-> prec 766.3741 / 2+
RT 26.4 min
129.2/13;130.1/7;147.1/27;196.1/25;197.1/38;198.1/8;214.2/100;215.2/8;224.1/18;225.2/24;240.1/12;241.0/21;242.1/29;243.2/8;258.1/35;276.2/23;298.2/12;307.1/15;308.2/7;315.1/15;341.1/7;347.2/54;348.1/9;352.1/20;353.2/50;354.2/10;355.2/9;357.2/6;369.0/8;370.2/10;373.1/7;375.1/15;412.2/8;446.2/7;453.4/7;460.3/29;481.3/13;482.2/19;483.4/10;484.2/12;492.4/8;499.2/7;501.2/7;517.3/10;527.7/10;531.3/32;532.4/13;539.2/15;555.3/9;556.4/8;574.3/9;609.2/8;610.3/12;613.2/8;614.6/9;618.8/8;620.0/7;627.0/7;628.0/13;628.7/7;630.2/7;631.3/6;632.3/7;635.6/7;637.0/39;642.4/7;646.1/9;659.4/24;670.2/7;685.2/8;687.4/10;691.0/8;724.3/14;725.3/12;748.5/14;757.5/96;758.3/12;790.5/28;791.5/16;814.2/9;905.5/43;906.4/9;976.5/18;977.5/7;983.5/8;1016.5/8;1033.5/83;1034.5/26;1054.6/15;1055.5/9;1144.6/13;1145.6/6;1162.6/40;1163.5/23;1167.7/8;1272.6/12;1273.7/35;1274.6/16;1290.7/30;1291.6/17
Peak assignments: 214.2 is a_2 | 757.5 is precursor-H2O++ | 1033.5 is y_10 | 347.2 is y_3 | 353.2 is b_3-NH3 | 905.5 is y_8 | 1162.6 is y_11 | 531.3 is y_5 | 1290.7 is y_12 | 460.3 is y_4 | 242.1 is b_2 | 790.5 is y_7 | 147.1 is y_1 | 1034.5 is y_10 13C | 659.4 is y_6 | 225.2 is b_2-NH3 | 276.2 is y_2 | 1163.5 is y_11 13C | 352.1 is b_3-H2O | 482.2 is b_4-NH3 | 224.1 is b_2-H2O | 976.5 is y_9 | 1291.6 is y_12 13C | 791.5 is y_7 13C | 1054.6 is b_10-H2O | 539.2 is b_5-NH3 | 724.3 is b_7-H2O | 129.2 is y_1-H2O | 532.4 is y_5 13C | 1144.6 is y_11-H2O | 481.3 is b_4-H2O | 1272.6 is y_12-H2O | 610.3 is b_6-NH3 | 354.2 is b_3-NH3 13C | 517.3 is y_10++ | 370.2 is b_3 | 906.4 is y_8 13C | 646.1 is y_12++ | 983.5 is b_9-H2O | 1016.5 is y_10-NH3 | 609.2 is b_6-H2O | 1167.7 is b_11-H2O | 499.2 is b_4 | 453.4 is y_8++ | 977.5 is y_9 13C | 642.4 is y_6-NH3
Rank 1: QIQEGADMQALAEK
P(correct): 99%
Modified residues: none; Intensity explained: 63%; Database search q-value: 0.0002; Source protein: peptidylprolyl isomerase (Ccel_3089, B8I055); Residues: 237-250

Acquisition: Conditions of this sample: organism: Ruminiclostridium cellulolyticum + Desulfovibrio vulgaris + Methanospirillum hungatei + Methanosaeta concilii; strain: H10 + Hildenborough + JF-1 + GP6; material: cells (quad-culture cell pellet); medium: modified VM medium with 10 g/L cellulose. Proteins were subjected to digestion with trypsin. Data were collected with HCD fragmentation on LTQ Orbitrap Elite. Low-resolution MS/MS; allow 0.5 m/z on fragment masses.